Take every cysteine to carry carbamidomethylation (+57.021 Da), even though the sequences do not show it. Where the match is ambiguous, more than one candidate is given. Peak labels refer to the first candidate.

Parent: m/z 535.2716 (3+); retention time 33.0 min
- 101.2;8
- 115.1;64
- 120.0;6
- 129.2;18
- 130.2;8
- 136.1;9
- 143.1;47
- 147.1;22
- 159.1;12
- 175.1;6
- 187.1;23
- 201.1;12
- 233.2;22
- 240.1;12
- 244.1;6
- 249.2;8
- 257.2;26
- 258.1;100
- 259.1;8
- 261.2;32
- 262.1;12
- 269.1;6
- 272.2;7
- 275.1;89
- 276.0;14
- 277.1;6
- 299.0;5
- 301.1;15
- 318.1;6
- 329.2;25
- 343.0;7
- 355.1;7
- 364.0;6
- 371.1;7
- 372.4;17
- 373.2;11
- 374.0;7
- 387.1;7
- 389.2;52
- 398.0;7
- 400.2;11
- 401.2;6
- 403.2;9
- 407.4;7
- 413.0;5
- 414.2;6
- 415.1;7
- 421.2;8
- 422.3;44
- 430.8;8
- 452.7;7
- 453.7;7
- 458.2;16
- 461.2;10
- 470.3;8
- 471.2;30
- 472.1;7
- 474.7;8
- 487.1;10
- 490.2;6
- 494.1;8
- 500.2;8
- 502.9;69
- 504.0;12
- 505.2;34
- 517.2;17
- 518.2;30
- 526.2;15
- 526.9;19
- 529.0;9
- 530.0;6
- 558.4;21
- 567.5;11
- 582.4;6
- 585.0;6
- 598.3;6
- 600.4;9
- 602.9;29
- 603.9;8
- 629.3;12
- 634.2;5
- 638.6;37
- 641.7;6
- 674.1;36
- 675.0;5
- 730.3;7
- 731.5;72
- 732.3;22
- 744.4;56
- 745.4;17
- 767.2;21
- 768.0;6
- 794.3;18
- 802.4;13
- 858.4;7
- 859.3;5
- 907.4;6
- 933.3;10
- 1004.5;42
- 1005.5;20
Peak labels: {"b3": 258.1, "y2": 275.1, "y13^2": 731.5, "y8^2": 502.9, "a2": 115.1, "y6": 744.4, "b2": 143.1, "y8": 1004.5, "y11^2": 638.6, "y12^2": 674.1, "b6": 471.2, "y4": 518.2, "y10^2": 602.9, "y2-H2O": 257.2, "b4": 329.2, "y1": 147.1, "y14^2": 767.2, "y9-H2O^2": 558.4, "y8 13C": 1005.5, "y6 13C": 745.4, "y5-H2O or y11-H2O^2": 629.3, "b3-H2O": 240.1, "y9^2": 567.5, "b5": 400.2, "y3": 403.2, "Y immonium": 136.1, "b7": 600.4, "b9^2": 430.8, "b6 13C": 472.1, "y7": 907.4}
Best candidate: AADAAAEPYPEDKKK
Assignment confidence: 99%
Runners-up: nothing close
Chemical formula: C70H110N18O25
Calculated monoisotopic mass: 1602.7890 Da
Precursor mass error: +2.5 ppm
Cleavages seen: 13 of 14
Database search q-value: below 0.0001
Protein match: Calcium uptake protein 1, mitochondrial (Micu1, Q8VCX5)
Residues: 89-103
Residues whose order the peaks leave open: P10-E11

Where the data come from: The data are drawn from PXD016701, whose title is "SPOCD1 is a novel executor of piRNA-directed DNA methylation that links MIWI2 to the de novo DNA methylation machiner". The sample originates from Mus musculus. Sample details: material: foetal testis; time: embryonic day 16.5; genotype: wild type; treatment: benzonase; extract: anti-HA immunoprecipitation. The protease used was trypsin. The spectra come from Orbitrap Fusion Lumos, and fragmentation was by HCD. Fragment m/z values are accurate only to about 0.5.